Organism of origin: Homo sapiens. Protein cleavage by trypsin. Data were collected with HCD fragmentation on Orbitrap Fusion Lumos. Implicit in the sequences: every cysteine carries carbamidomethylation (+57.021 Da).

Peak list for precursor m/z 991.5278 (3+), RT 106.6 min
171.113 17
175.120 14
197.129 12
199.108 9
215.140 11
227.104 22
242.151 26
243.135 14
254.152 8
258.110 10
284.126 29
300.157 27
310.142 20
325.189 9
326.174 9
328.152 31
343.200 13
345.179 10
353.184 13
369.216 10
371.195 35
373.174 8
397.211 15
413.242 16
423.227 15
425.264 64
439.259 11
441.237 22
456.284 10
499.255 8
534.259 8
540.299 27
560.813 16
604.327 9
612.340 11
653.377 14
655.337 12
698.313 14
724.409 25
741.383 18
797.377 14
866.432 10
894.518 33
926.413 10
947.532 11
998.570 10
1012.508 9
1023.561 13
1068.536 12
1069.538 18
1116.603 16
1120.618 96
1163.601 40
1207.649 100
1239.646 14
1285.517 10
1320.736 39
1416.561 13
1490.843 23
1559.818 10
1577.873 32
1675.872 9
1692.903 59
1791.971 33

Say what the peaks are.
175.120  y1+ +R
425.264  y3+ +HI
653.377  y5+ +ID
724.409  y6+ +A
894.518  y8+ +GL
1023.561  y9+ +E
1120.618  y10+ +P
560.813  y10++
1207.649  y11+ +S
604.327  y11++
1320.736  y12+ +I
1490.843  y14+ +GL
1577.873  y15+ +S
1692.903  y16+ +N[+0.9840]
1791.971  y17+ +V
1116.603  y21++
242.151  b3+ +AGL
371.195  b4+ +E
612.340  b7+ +LGA
741.383  b8+ +E
1068.536  b11+ +PET
1675.872  y16-NH3+
353.184  b4-H2O+
1163.601  b12-H2O+
343.200  a4+
171.113  internal-GL
197.129  internal-TI-H2O
199.108  internal-EP-CO
215.140  internal-TI
227.104  internal-EP
243.135  internal-LE
258.110  internal-GAE
284.126  internal-PEG
300.157  internal-GLE
310.142  internal-PET-H2O
328.152  internal-PET
373.174  internal-N[+0.9840]SGL
397.211  internal-PEGL
413.242  internal-GLEL
441.237  internal-PETI
655.337  internal-PETIVN[+0.9840]

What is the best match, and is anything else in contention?
AGLELGAEPETIVN[+0.9840]SGLISPEGLAIDHIR
Confidence: high
Next best: -

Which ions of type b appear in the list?
b3, b4, b7, b8 and b11.

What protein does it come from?
Nidogen-2 (NID2, Q14112), residues 1169 to 1197.